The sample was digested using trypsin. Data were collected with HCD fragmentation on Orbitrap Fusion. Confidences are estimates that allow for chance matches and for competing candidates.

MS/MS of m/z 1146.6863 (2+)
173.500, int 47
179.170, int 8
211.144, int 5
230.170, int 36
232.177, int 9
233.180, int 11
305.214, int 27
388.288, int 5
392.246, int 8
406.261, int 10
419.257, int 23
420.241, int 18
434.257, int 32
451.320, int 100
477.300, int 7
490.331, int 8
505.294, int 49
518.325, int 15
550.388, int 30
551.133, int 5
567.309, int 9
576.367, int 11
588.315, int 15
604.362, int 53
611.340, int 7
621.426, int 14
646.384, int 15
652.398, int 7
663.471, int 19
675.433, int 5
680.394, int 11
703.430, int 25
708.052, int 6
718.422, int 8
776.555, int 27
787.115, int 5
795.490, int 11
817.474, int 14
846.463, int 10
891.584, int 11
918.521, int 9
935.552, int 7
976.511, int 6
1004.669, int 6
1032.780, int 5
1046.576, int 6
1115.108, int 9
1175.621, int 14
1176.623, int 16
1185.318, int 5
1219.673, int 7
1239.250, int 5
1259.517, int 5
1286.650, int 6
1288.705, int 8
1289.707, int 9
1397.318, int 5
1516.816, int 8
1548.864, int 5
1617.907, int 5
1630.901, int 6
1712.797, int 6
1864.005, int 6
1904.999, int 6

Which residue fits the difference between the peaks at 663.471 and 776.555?
Subtraction gives 113.084, which matches the residue mass of leucine or isoleucine (L/I) (113.084).

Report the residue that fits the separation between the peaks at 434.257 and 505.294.
Delta = 71.037; match: alanine (A) (residue mass 71.037).

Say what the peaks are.
  451.320 y1
  550.388 y2
  663.471 y3
  776.555 y4
  891.584 y5
  1004.669 y6
  434.257 b1
  505.294 b2
  604.362 b3
  703.430 b4
  817.474 b5
  918.521 b6
  1046.576 b7
  1175.621 b8
  1288.705 b9
  1516.816 b11
  406.261 a1
  477.300 a2
  576.367 a3
  675.433 a4
  305.214 intact tag
  1176.623 b8+i
  1289.707 b9+i

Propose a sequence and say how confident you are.
1. [TMTpro]-EAVVNTQELLDLLVK[TMTpro] (very strong)
Probably mixed in: [TMTpro]-NVQAEEM[Oxidation]VEFSSGLK[TMTpro], charge 2, m/z 1146.60; its peaks: b2 518.325, y3 621.426, b3 646.384, y5 795.490, b5 846.463